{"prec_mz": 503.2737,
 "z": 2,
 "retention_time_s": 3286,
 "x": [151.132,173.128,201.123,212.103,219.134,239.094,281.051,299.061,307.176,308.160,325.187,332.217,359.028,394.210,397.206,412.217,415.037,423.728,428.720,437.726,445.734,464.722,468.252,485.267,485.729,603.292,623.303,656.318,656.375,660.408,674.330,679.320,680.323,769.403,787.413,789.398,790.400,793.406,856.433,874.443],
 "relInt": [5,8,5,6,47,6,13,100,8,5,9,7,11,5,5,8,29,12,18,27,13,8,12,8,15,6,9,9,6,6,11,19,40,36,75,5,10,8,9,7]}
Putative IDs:
- AKSQGMALSL, 0.60
- ERM(+15.99)GLAISL, 0.25
The evidence is split between these peptides.
Observed mass: 1004.533 Da
Peaks accounted for for the leading candidate:
mz,ion
201.123,y2-H2O
219.134,y2
332.217,y3
394.210,b8++
428.720,b9-H2O++
437.726,b9++
603.292,b6
656.318,b7-H2O
674.330,b7
769.403,b8-H2O
787.413,b8
856.433,b9-H2O
874.443,b9

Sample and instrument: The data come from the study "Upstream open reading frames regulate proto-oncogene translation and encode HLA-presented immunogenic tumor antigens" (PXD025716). Sampled organism(s): Homo sapiens. Experimental condition: material: CD34-enriched hematopoietic progenitor cells from mobilized blood; clinical group: benign (no hematological malignancy); extract: HLA class I peptides (W6/32 immunoaffinity); method: nano-LC-MS/MS, Orbitrap Fusion Lumos, CID, positive. Sample preparation did not include digestion with a protease. Fragmentation mode: CID.